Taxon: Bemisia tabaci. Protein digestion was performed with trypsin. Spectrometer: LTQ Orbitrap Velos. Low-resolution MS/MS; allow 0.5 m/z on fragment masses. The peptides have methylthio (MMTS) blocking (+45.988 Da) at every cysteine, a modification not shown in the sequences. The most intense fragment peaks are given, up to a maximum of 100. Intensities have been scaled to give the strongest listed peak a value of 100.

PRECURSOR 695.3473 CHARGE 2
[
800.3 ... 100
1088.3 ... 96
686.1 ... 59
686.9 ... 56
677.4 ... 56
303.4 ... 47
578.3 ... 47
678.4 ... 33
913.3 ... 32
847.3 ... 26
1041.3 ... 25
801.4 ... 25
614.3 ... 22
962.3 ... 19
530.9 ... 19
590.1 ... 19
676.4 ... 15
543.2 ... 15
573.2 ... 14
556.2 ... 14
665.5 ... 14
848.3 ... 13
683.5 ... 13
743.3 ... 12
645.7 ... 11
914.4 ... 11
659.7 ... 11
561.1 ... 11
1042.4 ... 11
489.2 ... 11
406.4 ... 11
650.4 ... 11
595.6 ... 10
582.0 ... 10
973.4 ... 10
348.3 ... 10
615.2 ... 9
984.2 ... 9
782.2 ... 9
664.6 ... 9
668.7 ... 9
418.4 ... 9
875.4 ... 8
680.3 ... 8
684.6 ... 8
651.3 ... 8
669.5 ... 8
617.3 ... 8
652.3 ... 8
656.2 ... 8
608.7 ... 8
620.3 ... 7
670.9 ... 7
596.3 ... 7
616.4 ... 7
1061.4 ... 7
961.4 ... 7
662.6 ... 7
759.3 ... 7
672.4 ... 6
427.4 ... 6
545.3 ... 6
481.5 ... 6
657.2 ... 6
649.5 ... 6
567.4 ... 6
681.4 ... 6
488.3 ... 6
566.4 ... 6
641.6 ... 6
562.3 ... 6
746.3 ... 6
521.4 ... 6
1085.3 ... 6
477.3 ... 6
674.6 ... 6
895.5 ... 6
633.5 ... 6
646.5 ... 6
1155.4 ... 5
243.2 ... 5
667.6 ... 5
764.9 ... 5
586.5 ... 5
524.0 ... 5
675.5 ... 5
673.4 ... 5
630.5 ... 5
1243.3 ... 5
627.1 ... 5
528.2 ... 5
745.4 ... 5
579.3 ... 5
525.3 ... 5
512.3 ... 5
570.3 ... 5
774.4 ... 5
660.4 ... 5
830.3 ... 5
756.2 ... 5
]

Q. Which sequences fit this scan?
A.
* AYNQLGEAHTSAK - 90%

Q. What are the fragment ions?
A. [(525.3, "y5-H2O"), (543.2, "y5"), (573.2, "b5-NH3"), (578.3, "y11++"), (590.1, "b5"), (596.3, "y6-H2O"), (614.3, "y6"), (615.2, "y6 M+1"), (659.7, "y12++"), (686.1, "prec-H2O++"), (743.3, "y7"), (759.3, "b7-NH3"), (800.3, "y8"), (801.4, "y8 M+1"), (830.3, "b8-NH3"), (847.3, "b8"), (848.3, "b8 M+1"), (895.5, "y9-H2O"), (913.3, "y9"), (914.4, "y9 M+1"), (984.2, "b9"), (1085.3, "b10")]

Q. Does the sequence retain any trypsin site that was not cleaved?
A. No site was missed.

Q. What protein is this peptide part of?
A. non-specific serine/threonine protein kinase (BEMITA_LOCUS3582, A0A9P0G4C6), residues 962 to 974.

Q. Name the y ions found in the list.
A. y5, y6, y7, y8, y9, y11 and y12.

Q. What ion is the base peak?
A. Ion y8 is the peak at m/z 800.3: the last 8 residues (GEAHTSAK), charge 1+.